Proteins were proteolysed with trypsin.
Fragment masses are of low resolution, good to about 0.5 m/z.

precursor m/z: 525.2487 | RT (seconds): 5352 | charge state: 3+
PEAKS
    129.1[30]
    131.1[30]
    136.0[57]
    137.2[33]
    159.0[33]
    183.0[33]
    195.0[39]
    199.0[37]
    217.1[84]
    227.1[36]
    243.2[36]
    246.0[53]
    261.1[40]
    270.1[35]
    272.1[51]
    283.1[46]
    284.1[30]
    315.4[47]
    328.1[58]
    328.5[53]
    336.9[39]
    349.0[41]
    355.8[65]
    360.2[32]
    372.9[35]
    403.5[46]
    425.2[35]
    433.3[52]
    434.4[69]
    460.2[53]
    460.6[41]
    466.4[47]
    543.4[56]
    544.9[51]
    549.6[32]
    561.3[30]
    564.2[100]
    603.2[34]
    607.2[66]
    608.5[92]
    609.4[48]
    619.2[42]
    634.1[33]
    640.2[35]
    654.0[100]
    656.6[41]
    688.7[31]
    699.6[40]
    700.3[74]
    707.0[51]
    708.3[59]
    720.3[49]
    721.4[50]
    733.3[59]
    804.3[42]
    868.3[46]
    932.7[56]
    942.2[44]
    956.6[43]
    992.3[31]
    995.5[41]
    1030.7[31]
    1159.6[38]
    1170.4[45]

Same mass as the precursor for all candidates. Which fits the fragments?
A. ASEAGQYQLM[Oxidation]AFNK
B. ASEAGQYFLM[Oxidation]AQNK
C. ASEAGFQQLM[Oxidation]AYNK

B - ASEAGQYFLM[Oxidation]AQNK. Totals of matched b and y ions: 8 for A, 13 for B and 6 for C.

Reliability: near certain, 99%
Fragment annotation: 261.1: y2; 460.2: y4; 607.2: y5; 720.3: y6; 434.4: y7^2+; 608.5: y10^2+; 708.3: y12^2+; 159.0: b2; 129.1: y1-18; 131.1: a2; 136.0: Imm-Y